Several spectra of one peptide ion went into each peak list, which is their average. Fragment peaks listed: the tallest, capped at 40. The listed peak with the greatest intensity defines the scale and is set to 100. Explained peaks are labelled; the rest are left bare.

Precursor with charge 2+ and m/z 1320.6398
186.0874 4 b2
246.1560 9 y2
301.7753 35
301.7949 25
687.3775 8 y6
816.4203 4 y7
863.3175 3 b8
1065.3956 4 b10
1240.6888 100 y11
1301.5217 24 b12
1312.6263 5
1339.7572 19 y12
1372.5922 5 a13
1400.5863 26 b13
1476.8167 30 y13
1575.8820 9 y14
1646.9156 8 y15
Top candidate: NADFDGDQMAVHVPLTLEAQLEAR, probability 0.90
Mods: none; Elemental formula: C113H178N32O39S; Calculated monoisotopic mass: 2639.2650 Da; Cleavages seen: 10 of 23; Stretches of unproven order: N1-A2, D3-Q8, P14-L17, A19-E22, A23-R24

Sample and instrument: Source organism: Escherichia coli. Fragmentation: HCD.